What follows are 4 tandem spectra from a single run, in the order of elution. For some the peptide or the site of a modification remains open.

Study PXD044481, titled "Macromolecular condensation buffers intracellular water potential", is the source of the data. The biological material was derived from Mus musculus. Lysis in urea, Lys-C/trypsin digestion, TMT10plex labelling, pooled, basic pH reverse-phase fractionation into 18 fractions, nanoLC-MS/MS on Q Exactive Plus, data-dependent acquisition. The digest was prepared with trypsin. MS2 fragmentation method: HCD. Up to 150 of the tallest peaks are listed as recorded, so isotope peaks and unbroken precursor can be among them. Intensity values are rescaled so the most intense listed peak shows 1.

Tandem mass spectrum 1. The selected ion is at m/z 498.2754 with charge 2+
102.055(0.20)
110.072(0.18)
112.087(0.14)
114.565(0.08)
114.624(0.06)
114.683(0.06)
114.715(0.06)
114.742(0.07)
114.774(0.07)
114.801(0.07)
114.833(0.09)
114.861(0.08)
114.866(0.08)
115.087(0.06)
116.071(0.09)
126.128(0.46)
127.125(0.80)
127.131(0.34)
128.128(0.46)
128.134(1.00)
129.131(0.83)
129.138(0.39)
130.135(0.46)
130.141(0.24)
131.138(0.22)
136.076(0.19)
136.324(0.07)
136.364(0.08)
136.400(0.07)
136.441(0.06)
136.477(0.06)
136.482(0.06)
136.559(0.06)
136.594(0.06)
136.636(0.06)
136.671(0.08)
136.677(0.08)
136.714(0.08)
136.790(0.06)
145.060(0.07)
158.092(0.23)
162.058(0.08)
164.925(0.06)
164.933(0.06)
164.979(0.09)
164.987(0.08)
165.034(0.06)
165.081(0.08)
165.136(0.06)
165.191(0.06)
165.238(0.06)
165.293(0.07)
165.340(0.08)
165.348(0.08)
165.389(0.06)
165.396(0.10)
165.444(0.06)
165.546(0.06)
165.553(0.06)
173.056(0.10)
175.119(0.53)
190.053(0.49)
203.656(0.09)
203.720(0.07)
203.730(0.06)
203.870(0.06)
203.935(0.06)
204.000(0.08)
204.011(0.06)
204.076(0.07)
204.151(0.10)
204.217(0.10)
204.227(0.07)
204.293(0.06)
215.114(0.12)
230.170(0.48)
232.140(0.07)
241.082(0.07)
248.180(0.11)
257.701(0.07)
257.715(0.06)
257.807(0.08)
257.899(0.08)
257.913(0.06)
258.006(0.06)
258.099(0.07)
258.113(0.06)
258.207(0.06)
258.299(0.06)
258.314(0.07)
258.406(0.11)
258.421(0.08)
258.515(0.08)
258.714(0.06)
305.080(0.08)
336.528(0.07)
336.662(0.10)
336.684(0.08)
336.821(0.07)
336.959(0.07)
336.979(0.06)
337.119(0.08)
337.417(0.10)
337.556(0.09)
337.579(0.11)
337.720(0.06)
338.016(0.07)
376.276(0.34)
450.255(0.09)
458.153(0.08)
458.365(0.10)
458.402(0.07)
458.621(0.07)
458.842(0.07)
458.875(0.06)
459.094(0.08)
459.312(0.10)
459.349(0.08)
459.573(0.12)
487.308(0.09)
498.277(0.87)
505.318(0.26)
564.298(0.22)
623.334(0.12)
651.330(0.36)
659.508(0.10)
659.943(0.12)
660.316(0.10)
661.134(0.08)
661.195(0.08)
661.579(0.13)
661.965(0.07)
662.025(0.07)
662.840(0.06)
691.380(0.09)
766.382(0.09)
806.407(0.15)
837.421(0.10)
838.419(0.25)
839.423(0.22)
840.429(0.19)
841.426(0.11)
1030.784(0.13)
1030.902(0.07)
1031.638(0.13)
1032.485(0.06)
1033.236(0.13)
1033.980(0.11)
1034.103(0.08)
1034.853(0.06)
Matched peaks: {"175.119": "y1 +R", "232.140": "y2 +G", "450.255": "b2 +(+229.16)-GY", "564.298": "b3 +N", "651.330": "b4 +S", "158.092": "y1-NH3", "215.114": "y2-NH3", "623.334": "a4", "498.277": "precursor^2", "112.087": "Imm-R-NH3", "136.076": "Imm-Y", "230.170": "whole tag", "126.128": "tag reporter", "127.125": "tag reporter", "127.131": "tag reporter", "128.128": "tag reporter", "128.134": "tag reporter", "129.131": "tag reporter", "129.138": "tag reporter", "130.135": "tag reporter", "130.141": "tag reporter", "131.138": "tag reporter"}
Ranking:
1. (+229.16)-GYNSIGR	favoured

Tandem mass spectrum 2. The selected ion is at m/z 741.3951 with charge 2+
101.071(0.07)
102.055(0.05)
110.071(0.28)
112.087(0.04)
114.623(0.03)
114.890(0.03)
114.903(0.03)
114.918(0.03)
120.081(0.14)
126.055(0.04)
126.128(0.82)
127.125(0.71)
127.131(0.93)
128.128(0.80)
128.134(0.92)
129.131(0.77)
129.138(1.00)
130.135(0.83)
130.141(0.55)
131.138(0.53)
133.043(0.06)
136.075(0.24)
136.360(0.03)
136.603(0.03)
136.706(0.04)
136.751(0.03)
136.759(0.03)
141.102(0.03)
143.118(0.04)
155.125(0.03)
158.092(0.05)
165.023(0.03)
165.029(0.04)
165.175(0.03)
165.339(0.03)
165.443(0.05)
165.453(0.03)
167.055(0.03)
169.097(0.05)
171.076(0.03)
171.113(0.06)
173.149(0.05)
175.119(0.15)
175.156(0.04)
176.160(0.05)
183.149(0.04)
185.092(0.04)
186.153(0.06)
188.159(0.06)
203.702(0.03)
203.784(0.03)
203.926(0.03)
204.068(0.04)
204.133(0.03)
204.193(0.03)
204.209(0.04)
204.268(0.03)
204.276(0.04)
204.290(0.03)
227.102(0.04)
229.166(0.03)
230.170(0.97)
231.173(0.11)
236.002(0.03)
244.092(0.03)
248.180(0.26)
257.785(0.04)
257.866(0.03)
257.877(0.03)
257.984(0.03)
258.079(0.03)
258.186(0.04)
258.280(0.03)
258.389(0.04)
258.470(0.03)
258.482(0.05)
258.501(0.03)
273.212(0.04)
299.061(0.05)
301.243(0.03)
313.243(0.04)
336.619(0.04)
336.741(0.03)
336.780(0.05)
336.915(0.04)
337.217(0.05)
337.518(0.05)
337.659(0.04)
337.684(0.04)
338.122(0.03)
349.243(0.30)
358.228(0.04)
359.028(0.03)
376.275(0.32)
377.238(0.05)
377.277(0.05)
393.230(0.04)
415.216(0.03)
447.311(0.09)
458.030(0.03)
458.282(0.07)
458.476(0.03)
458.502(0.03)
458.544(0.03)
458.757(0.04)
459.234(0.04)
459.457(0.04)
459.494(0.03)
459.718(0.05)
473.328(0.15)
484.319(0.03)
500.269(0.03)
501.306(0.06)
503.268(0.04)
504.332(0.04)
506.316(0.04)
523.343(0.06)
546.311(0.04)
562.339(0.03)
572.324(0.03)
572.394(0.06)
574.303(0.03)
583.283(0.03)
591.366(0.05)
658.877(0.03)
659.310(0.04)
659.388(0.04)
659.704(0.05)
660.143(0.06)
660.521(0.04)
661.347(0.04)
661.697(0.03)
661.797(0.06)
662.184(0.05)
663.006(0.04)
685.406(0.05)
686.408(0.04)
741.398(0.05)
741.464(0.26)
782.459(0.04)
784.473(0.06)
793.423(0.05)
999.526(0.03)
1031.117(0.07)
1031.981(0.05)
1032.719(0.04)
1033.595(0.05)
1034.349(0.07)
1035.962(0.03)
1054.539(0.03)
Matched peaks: no ion series assigned
Ranking: unidentified

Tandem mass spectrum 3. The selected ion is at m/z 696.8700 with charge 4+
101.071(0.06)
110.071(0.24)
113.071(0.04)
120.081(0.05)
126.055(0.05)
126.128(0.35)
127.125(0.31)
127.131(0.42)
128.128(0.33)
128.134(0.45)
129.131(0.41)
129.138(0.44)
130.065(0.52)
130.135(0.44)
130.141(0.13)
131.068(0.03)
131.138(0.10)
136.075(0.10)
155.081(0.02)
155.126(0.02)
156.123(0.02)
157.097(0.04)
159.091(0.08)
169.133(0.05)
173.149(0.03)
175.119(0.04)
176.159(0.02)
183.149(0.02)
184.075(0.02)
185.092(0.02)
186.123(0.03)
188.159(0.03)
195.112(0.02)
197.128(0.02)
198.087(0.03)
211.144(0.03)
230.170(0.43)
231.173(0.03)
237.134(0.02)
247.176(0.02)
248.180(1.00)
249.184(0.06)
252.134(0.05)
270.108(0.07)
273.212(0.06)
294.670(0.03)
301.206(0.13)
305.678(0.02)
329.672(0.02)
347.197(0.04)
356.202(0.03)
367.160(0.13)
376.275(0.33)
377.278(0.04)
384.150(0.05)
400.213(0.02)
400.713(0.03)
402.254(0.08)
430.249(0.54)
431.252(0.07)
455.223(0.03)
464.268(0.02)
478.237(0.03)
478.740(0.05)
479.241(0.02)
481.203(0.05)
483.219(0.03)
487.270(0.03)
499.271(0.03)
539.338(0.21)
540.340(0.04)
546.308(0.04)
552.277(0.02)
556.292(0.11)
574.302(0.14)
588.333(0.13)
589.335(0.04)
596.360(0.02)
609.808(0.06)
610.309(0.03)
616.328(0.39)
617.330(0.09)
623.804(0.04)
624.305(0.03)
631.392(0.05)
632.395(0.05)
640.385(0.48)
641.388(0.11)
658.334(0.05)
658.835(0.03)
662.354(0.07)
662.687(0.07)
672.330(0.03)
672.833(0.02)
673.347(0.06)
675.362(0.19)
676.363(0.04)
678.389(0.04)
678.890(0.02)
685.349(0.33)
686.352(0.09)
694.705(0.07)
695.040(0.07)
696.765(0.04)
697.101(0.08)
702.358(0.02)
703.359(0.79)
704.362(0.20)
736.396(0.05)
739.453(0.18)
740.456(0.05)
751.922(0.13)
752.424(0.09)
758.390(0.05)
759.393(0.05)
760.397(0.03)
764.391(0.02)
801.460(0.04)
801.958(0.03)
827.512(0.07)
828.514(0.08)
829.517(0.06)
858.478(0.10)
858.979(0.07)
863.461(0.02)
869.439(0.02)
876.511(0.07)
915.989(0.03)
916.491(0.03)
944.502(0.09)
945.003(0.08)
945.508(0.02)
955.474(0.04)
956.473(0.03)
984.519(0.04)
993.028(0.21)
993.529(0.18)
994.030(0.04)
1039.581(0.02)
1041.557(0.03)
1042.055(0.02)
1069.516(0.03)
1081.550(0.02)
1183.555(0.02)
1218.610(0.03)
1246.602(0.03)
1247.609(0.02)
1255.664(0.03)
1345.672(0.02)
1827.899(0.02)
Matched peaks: no ion series assigned
Ranking: unidentified

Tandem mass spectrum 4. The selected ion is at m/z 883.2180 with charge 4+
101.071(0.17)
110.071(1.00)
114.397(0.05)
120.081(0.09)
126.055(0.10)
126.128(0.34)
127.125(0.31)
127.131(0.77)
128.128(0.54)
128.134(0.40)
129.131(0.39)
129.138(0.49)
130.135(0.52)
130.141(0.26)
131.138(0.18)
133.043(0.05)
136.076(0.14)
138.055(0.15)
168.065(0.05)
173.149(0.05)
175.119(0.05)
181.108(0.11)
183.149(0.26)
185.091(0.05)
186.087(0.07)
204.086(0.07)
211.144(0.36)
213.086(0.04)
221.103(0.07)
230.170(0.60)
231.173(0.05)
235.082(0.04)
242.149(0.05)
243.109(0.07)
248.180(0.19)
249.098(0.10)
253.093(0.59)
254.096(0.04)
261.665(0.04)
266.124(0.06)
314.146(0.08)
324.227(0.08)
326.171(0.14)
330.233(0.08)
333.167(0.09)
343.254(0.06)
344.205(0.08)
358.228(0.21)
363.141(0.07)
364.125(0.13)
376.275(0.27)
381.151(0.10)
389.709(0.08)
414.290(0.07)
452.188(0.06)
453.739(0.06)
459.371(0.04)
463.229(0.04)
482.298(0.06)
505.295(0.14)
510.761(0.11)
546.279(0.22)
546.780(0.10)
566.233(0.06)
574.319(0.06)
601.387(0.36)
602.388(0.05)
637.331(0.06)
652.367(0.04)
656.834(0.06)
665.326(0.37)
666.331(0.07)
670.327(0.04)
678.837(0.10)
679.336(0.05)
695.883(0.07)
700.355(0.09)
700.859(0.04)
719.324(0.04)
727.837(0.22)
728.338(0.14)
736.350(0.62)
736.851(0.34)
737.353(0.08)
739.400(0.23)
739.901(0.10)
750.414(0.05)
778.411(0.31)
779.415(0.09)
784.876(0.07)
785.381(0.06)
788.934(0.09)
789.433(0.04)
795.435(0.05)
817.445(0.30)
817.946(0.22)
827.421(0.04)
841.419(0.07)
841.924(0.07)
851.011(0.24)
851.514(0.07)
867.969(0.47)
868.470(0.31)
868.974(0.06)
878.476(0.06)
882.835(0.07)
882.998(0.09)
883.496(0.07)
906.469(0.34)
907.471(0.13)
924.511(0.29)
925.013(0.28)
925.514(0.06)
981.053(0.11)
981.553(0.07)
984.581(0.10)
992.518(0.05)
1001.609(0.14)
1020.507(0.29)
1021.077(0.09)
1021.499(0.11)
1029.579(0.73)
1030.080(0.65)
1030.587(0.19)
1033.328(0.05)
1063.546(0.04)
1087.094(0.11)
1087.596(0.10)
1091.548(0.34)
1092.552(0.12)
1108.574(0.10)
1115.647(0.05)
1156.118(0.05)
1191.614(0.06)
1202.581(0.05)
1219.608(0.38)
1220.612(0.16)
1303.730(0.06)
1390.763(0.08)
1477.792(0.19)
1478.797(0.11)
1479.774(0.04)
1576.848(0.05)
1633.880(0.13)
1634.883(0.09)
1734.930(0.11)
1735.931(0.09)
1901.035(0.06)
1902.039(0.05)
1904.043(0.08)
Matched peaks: no ion series assigned
Ranking: no confident match